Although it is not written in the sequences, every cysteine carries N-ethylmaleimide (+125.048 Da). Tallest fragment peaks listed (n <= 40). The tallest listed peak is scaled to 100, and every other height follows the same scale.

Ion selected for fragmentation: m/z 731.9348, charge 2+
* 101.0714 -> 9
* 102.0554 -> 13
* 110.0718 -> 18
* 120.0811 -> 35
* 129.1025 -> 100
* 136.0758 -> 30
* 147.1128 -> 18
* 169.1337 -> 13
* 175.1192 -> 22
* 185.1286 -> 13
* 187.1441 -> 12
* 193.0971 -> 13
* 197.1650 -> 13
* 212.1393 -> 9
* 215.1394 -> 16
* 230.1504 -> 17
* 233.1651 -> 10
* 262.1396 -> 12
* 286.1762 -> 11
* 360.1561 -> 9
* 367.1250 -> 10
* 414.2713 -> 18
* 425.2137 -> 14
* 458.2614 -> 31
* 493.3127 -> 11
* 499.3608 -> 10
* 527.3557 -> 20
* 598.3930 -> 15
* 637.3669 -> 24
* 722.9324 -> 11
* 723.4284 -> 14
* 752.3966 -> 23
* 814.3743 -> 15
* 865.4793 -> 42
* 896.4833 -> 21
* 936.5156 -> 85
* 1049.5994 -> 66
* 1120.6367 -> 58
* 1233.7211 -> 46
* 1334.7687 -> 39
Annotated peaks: y1 +R 175.1192, y3 +YS 425.2137, y5 +LV 637.3669, y6 +D 752.3966, y7 +L 865.4793, y8 +A 936.5156, y9 +L 1049.5994, y10 +A 1120.6367, y11 +L 1233.7211, y12 +T 1334.7687, b2 +KT 230.1504, b4 +LA 414.2713, b5 +L 527.3557, b6 +A 598.3930, b2-H2O 212.1393, a5 499.3608, p-H2O++ 722.9324, p-NH3++ 723.4284, int(LA) 185.1286, int(TL-CO) 187.1441, int(TL) 215.1394, int(TLA) 286.1762, immonium Y 136.0758
Assignment: KTLALALDLVYSR
Posterior probability: 99%
Alternatives: none found
Formula: C67H115N17O19 | Calculated mass: 1461.8555 Da | Protein: Coatomer subunit beta (betaCOP, P45437) | Position in protein: 337-349

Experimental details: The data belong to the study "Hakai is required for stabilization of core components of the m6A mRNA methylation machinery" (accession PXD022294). The material is from Drosophila melanogaster. Recorded for this sample: strain: S2R+; material: cells; genotype: control knockdown (lacZ dsRNA). Enzymatic digestion was performed using trypsin. Recorded with HCD fragmentation (instrument: Q Exactive Plus).